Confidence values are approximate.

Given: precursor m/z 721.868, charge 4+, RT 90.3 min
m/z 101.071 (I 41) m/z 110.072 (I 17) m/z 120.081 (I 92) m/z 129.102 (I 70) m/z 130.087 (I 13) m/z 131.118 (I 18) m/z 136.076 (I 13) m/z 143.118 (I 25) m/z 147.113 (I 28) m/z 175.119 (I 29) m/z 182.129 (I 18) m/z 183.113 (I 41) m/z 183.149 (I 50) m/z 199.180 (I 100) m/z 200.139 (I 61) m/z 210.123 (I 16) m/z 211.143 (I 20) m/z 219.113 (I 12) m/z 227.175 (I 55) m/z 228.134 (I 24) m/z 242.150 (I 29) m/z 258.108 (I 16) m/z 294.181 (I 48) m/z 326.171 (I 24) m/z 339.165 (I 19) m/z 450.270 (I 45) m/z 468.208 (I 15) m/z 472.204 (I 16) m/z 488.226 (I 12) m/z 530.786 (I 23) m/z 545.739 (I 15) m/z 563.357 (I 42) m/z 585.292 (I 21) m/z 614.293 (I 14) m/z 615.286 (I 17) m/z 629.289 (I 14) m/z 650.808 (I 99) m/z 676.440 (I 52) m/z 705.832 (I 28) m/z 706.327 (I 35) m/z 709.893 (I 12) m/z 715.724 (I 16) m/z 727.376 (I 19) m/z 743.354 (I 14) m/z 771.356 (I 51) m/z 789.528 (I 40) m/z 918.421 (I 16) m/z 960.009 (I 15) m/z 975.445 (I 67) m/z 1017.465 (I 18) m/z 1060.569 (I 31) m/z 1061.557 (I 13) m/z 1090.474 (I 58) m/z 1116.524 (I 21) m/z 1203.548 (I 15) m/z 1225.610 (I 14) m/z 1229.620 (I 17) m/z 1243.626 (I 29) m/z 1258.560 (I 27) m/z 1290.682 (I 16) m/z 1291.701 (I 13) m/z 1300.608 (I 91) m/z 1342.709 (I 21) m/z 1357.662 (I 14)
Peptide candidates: {"LLFLTHGESSTGVLQPLDGFGELC(+57.02)HR selected as M+1": "90%"}
PTMs: carbamidomethylation on C24 | Calculated monoisotopic mass: 2882.4385 Da | Matched intensity: 53% | Cleavages seen: 12 of 25 | Organism: Homo sapiens | Neutral mass: 2883.443 Da (M+1 peak)
Peak labels: y(1) +R 175.119, y(3) +C(+57.02)H 472.204, y(4) +L 585.292, y(6) +GE 771.356, y(7) +F 918.421, y(8) +G 975.445, y(8)²⁺ 488.226, y(9) +D 1090.474, y(9)²⁺ 545.739, y(10) +L 1203.548, y(11) +P 1300.608, y(11)²⁺ 650.808, b(2) +LL 227.175, b(12) 1243.626, b(13) +V 1342.709, y(12)-H2O²⁺ 705.832, y(12)-NH3²⁺ 706.327, b(12)-H2O 1225.610, a(2) 199.180, internal-PL-CO 183.149, internal-PL 211.143, internal-LQ 242.150, internal-PLD 326.171, immonium Q 101.071, immonium H 110.072, immonium F 120.081

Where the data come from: Material from Homo sapiens was analysed. The sample: material: liver tissue; method: LC-MS/MS, Q Exactive HF. The data were collected using HCD fragmentation.